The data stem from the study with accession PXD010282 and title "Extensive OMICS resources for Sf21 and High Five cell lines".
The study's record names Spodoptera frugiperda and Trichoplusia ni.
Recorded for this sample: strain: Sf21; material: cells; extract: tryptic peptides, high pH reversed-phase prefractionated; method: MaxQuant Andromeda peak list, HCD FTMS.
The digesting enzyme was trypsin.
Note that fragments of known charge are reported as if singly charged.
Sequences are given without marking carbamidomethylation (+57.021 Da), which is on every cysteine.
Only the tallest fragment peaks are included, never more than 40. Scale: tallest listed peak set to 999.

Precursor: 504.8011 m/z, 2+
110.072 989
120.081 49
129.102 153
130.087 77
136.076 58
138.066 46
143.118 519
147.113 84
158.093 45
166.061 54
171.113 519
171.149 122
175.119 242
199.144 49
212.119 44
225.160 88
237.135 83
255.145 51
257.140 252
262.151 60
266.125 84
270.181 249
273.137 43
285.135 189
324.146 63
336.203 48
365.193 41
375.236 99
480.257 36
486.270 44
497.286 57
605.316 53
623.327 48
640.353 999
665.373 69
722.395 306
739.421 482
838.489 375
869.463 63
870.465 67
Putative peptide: AVVVHQLSR [0.99]
Mods: none
Elemental formula: C44H77N15O12
Precursor error: +0.0 ppm
Explained intensity: 77%
Backbone bonds with an ion: 6 of 8
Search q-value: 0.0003
Measured neutral mass: 1007.588 Da
Residues whose order the peaks leave open: A1-V2, H5-Q6
Interpreted peaks: y1 175.119, y2 262.151, y3 375.236, y5 640.353, y6 739.421, y7 838.489, b2 171.113, b3 270.181, y1-NH3 158.093, y4-NH3 486.270, y5-NH3 623.327, y6-NH3 722.395, a2 143.118, internal-VV-CO 171.149, internal-VV 199.144, internal-VH 237.135, internal-HQ 266.125, internal-VVH 336.203, internal-VHQ 365.193, immonium H 110.072